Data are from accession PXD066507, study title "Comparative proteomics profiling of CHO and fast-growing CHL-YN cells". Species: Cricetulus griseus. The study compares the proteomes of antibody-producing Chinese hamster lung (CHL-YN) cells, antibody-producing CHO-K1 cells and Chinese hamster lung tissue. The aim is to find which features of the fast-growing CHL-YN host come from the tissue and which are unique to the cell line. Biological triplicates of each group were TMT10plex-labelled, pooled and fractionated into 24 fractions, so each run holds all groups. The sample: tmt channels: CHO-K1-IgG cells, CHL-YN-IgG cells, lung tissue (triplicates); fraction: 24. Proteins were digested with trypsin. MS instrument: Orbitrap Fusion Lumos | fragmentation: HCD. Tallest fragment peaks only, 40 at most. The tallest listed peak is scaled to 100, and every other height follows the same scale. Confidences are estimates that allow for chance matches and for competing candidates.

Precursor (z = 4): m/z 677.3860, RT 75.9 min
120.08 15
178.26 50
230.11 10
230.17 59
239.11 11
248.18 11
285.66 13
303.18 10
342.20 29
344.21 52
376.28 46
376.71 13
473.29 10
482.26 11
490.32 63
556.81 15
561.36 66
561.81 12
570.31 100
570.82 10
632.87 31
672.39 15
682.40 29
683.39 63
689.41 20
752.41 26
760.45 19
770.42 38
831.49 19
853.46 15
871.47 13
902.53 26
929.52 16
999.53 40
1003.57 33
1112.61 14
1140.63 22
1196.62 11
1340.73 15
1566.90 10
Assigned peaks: [(376.28, "y1"), (490.32, "y2"), (561.36, "y3"), (689.41, "y4"), (760.45, "y5"), (831.49, "y6"), (902.53, "y7"), (1003.57, "y8"), (1140.63, "y9"), (570.82, "y9++"), (344.21, "b1"), (570.31, "b3"), (683.39, "b4"), (770.42, "b5"), (871.47, "b6"), (999.53, "b7"), (1112.61, "b8"), (1340.73, "b10"), (1566.90, "b12"), (473.29, "y2-NH3"), (672.39, "y4-NH3"), (561.81, "y9-H2O++"), (752.41, "b5-H2O"), (853.46, "b6-H2O"), (929.52, "b15-H2O++"), (230.11, "int TQ"), (239.11, "int HT"), (342.20, "int LID"), (230.17, "tag ion")]
Candidate: [TMT6plex]-NPELSTQLIDIIHTAAAQANK[TMT6plex]
Posterior probability: 0.99
Molecular formula: C113[13C]8H202N30[15N]2O37; Cleavages seen: 17 of 20; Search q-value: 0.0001; Precursor neutral mass: 2705.515 Da